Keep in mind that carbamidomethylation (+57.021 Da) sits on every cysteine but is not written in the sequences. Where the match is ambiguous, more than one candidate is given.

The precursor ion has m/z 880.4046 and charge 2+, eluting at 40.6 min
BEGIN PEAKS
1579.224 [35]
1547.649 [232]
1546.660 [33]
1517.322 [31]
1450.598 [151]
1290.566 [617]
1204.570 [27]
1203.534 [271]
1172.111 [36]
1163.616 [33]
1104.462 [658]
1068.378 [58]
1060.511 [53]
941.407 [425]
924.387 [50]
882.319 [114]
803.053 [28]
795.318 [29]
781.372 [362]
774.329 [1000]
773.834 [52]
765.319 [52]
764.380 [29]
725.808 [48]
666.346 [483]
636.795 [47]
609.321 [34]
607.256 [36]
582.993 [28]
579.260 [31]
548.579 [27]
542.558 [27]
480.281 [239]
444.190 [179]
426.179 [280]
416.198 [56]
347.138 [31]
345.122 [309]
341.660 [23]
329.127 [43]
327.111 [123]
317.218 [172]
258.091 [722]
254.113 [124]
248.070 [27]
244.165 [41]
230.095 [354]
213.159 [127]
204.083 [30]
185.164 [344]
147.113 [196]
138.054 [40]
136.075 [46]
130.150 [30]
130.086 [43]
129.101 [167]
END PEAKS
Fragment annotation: [(774.329, "y13++"), (258.091, "internal-PC"), (1104.462, "y9"), (1290.566, "y11"), (666.346, "y6"), (941.407, "y8"), (781.372, "y7"), (230.095, "internal-PC-CO"), (185.164, "a2"), (345.122, "internal-PCS"), (1203.534, "y10"), (480.281, "y4"), (1547.649, "y13"), (147.113, "y1"), (444.190, "internal-PCSV"), (317.218, "y3"), (129.101, "y1-H2O"), (1450.598, "y12"), (213.159, "b2"), (327.111, "internal-PCS-H2O"), (765.319, "y13-H2O++"), (725.808, "y12++"), (136.075, "Imm-Y"), (130.086, "y1-NH3"), (329.127, "internal-CSV-H2O"), (607.256, "internal-PCSVY"), (609.321, "y5"), (347.138, "internal-CSV"), (248.070, "internal-CS")]
Best match: VIPCSVYCN[+0.9840]GEYGLK, 0.99
Calculated mass: 1758.7957 Da; Precursor mass error: -0.6 ppm; Cleavages seen: 12 of 14; Source protein: L-lactate dehydrogenase (TGGT1_232350, A0A125YWC8); Position in protein: 265-279

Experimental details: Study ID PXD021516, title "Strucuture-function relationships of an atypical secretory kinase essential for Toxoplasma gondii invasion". Origin (species): Toxoplasma gondii GT1. Toxoplasma gondii tachyzoites with the rhoptry kinase RON13 knocked down were compared with parental parasites. RON4 was immunoprecipitated and analysed by mass spectrometry to study the RON complex. The study aims to show how RON13 affects phosphorylation and invasion. Protein cleavage by trypsin. The instrument was Q Exactive Plus.